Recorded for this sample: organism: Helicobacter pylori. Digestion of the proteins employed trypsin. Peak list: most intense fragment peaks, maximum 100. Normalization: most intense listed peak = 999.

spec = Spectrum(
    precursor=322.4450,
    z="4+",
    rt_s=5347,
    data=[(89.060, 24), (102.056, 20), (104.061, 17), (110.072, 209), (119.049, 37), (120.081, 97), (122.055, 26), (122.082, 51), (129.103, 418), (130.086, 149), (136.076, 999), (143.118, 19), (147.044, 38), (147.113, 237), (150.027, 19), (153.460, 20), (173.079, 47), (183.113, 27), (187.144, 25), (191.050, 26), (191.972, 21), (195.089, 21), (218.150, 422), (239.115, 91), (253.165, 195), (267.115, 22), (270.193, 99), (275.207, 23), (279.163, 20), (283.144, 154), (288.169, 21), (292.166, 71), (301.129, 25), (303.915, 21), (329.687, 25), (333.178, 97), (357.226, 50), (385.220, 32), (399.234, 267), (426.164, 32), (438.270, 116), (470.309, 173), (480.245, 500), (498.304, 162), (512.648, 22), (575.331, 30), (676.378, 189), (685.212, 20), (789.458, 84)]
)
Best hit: LREVITHYKK [99%]
PTMs: none
Chemical formula: C59H99N17O15
Intensity explained: 66%
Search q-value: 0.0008
From protein: Serine--tRNA ligase (serS, P56458)
Position in protein: 32-41
Measured neutral mass: 1285.751 Da
Fragment matches: 136.076 (imm(Y)), 129.103 (y1-H2O), 399.234 (b3), 147.113 (y1), 110.072 (imm(H)), 253.165 (b2-NH3), 676.378 (y5), 470.309 (a4), 498.304 (b4), 130.086 (y1-NH3), 438.270 (y3), 270.193 (b2), 239.115 (internal TH), 789.458 (y6), 292.166 (internal YK), 385.220 (internal REV), 575.331 (y4), 329.687 (y5-H2O++), 301.129 (internal HY), 275.207 (y2), 288.169 (y4++), 102.056 (imm(E))